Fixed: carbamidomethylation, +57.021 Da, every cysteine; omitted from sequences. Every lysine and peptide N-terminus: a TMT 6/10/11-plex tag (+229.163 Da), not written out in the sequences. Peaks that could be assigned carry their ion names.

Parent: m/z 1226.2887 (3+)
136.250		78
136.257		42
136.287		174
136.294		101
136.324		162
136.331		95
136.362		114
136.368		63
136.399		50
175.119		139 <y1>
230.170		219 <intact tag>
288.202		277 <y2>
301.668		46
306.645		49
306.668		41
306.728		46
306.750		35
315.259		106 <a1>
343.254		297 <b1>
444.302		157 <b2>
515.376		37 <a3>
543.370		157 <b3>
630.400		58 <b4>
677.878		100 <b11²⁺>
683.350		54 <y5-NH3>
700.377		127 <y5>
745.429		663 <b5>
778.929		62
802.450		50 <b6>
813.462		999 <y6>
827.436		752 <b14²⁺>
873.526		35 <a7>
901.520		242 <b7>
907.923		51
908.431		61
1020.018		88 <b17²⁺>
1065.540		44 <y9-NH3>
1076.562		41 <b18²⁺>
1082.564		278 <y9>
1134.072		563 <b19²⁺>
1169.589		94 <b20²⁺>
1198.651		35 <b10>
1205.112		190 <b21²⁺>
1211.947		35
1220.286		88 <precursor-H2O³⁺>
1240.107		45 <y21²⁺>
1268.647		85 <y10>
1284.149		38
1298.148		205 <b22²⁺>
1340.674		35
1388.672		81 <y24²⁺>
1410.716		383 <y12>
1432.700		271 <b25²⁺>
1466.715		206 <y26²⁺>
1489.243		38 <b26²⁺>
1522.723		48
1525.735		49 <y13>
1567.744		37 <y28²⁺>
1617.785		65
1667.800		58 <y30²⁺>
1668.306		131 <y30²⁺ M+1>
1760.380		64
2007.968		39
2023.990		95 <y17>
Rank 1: LTVSDGVPAERPSDQQELDAAWPGDLPWELR
ID confidence: very high
Mods: only the fixed ones | Chemical formula: C160[13C]4H251N42[15N]O53 | Calculated monoisotopic mass: 3675.8372 Da | Precursor error: +1.9 ppm | Matched intensity: 83% | Bonds covered: 20 of 30 | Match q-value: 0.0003 | Protein match: maltose alpha-D-glucosyltransferase (treS, A0A6P1ZK20) | Position in protein: 821-851 | Protein's organism: Oceanidesulfovibrio marinus | Measured neutral mass: 3675.844 Da | Order taken from the database: P8-E10, P12-D14, Q15-E17, P23-D25, P27-E29

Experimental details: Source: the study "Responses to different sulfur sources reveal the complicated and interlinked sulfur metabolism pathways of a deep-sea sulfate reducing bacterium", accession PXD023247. The sample was prepared from Oceanidesulfovibrio marinus. Conditions of this sample: run type: fraction series; strain: CS1; material: cells. Digestion enzyme: trypsin. The fragmentation method was HCD, and the measurements were made on Q Exactive Plus.